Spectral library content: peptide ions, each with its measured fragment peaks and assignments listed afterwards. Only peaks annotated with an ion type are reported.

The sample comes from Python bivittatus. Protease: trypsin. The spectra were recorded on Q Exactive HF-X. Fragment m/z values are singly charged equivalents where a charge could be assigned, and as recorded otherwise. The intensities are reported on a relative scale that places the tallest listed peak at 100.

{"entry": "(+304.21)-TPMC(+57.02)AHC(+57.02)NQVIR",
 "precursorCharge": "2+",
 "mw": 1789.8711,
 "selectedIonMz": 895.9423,
 "Mz": [110.072, 175.119, 288.203, 305.214, 378.267, 406.262, 579.268, 612.346, 629.372, 634.355, 638.780, 693.315, 789.403, 794.385, 886.937, 909.436, 926.461, 997.499, 1002.481, 1157.530, 1288.569, 1368.597, 1376.618, 1385.623, 1404.612, 1475.684, 1503.680, 1616.766, 1790.876],
 "rel_int": [1, 11, 2, 7, 11, 38, 2, 2, 4, 2, 3, 6, 6, 3, 5, 1, 8, 7, 3, 7, 4, 6, 2, 71, 9, 2, 7, 2, 100],
 "assignment": ["H immonium", "y1", "y2", "tag ion", "a1", "b1", "y9^2", "y5-NH3", "y5", "b3", "b8^2", "y11^2", "y6", "b4", "precursor-H2O^2", "y7-NH3", "y7", "y8", "b6", "y9", "y10", "y11-NH3", "a9", "y11", "b9", "a10", "b10", "b11", "precursor"]}
Estimated probability: 0.99

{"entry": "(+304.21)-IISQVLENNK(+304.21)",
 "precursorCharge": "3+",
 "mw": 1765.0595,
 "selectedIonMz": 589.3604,
 "Mz": [185.165, 198.087, 213.160, 215.139, 216.098, 243.134, 305.214, 390.303, 418.298, 451.320, 531.382, 548.336, 565.363, 600.404, 618.414, 662.379, 679.406, 718.479, 728.462, 746.473, 790.438, 791.420, 808.448, 817.547, 828.514, 845.541, 904.504, 921.533, 958.626, 1087.669],
 "rel_int": [4, 5, 3, 6, 7, 7, 20, 8, 50, 35, 47, 4, 21, 27, 22, 12, 26, 10, 32, 100, 5, 12, 17, 5, 2, 44, 5, 7, 6, 2],
 "assignment": ["internal VL-CO", "internal SQ-H2O", "internal VL", "internal LE-CO", "internal SQ", "internal LE", "tag ion", "a1", "b1", "y1", "b2", "y2-NH3", "y2", "b3-H2O", "b3", "y3-NH3", "y3", "a4", "b4-H2O", "b4", "y4-H2O", "y4-NH3", "y4", "a5", "b5-NH3", "b5", "y5-NH3", "y5", "b6", "b7"]}
Estimated probability: 0.99

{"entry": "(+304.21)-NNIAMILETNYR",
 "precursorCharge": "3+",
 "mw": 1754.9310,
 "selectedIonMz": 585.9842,
 "Mz": [112.087, 136.076, 158.092, 175.090, 175.119, 199.180, 203.085, 215.139, 216.098, 217.137, 227.175, 243.134, 245.132, 250.118, 278.113, 305.214, 316.168, 321.155, 327.129, 338.182, 345.140, 419.257, 435.198, 452.225, 505.305, 516.273, 533.299, 535.263, 536.245, 553.273, 618.389, 646.384, 664.305, 665.290, 682.315, 689.427, 700.394, 717.421, 777.389, 778.375, 795.399, 820.466, 831.433, 848.461, 890.473, 908.483, 961.545, 1021.511, 1039.523, 1110.560],
 "rel_int": [2, 5, 5, 2, 16, 5, 4, 4, 4, 11, 2, 5, 4, 3, 2, 4, 2, 8, 2, 7, 1, 21, 5, 8, 12, 2, 4, 2, 4, 38, 26, 56, 7, 2, 50, 4, 3, 100, 3, 2, 76, 5, 2, 50, 2, 33, 6, 3, 39, 27],
 "assignment": ["R-NH3 immonium", "Y immonium", "y1-NH3", "internal AM-CO", "y1", "internal IL-CO", "internal AM", "internal LE-CO", "internal TN", "internal MI-CO", "internal IL", "internal LE", "internal MI", "internal NY-CO", "internal NY", "tag ion", "internal IAM", "y2-NH3", "internal ETN-H2O", "y2", "internal ETN", "b1", "y3-NH3", "y3", "a2", "b2-NH3", "b2", "y4-H2O", "y4-NH3", "y4", "a3", "b3", "y5-H2O", "y5-NH3", "y5", "a4", "b4-NH3", "b4", "y6-H2O", "y6-NH3", "y6", "a5", "b5-NH3", "b5", "y7-H2O", "y7", "b6", "y8-H2O", "y8", "y9"]}
Estimated probability: 0.99